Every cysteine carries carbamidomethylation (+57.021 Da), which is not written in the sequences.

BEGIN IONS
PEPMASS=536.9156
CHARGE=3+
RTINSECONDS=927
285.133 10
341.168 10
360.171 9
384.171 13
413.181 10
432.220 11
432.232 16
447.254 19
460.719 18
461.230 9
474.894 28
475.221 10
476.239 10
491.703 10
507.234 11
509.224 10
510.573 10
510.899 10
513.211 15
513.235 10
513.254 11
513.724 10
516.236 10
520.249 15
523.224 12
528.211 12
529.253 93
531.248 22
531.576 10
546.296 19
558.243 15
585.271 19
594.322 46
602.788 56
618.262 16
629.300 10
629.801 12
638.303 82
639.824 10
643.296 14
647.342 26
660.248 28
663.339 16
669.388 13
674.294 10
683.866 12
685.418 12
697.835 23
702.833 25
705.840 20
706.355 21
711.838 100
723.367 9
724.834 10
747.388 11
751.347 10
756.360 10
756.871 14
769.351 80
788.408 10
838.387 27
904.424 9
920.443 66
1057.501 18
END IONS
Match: ADFAFHGSETENKR [near certain, 99%]
Mods: none; Formula: C69H101N21O24; Calculated mass: 1607.7328 Da; Mass error: -4.9 ppm; Explained intensity: 53%; Backbone bonds with an ion: 8 of 13; Observed mass: 1607.725 Da; Order not fixed by the main ion series: G7-E9, E11-R14
Ion assignments: y_4 (546.30) | y_5 (647.34) | y_8 (920.44) | y_8++ (460.72) | y_9 (1057.50) | y_9++ (529.25) | y_10++ (602.79) | y_11++ (638.30) | y_12++ (711.84) | y_12+++ (474.89) | y_13++ (769.35) | y_13+++ (513.24) | y_9-H2O++ (520.25) | y_11-H2O++ (629.30) | y_11-NH3++ (629.80) | y_12-H2O++ (702.83) | b_10-H2O++ (523.22) | precursor-NH3+++ (531.25) | internal-FH (285.13)

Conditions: Origin (species): Flavobacterium sp. F52. Sample details: strain: DSM2064 (UW101); material: whole cells; medium: minimal A medium with glucose. The digesting enzyme was trypsin. The experiment used Orbitrap Fusion as its mass spectrometer.